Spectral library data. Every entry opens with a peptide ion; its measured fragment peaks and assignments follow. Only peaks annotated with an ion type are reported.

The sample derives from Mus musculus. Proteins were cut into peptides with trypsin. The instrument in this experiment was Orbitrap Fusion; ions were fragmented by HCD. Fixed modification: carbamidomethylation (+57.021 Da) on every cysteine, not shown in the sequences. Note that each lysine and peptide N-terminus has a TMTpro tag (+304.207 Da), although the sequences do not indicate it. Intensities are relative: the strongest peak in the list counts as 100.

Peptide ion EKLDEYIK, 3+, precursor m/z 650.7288
305.216 (40.8) [whole tag]
434.259 (19.2) [b1]
451.322 (100.0) [y1]
490.326 (13.4) [b3++]
547.841 (56.0) [b4++]
564.407 (37.7) [y2]
612.361 (26.1) [b5++]
693.893 (34.6) [b6++]
727.472 (19.2) [y3]
750.438 (22.3) [b7++]
758.969 (11.2) [y7++]
856.512 (35.3) [y4]
971.542 (22.4) [y5]
1094.673 (13.1) [b4]
P(correct): 0.99

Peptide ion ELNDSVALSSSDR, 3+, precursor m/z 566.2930
112.087 (5.4) [Imm-R-NH3]
158.093 (8.2) [y1-NH3]
159.113 (5.5) [int(SV-CO)]
175.119 (40.2) [y1]
187.108 (8.1) [int(SV)]
201.124 (5.2) [int(LS)]
230.077 (7.2) [int(ND)]
273.120 (7.6) [y2-NH3]
305.216 (17.3) [whole tag]
434.259 (50.6) [b1]
464.211 (22.7) [y4]
547.343 (34.0) [b2]
551.244 (65.3) [y5]
661.387 (22.9) [b3]
664.328 (49.8) [y6]
735.365 (100.0) [y7]
776.413 (43.3) [b4]
834.437 (21.3) [y8]
845.435 (52.2) [b5-H2O]
863.445 (46.6) [b5]
1033.553 (14.9) [b7]
1036.490 (7.6) [y10]
P(correct): 0.99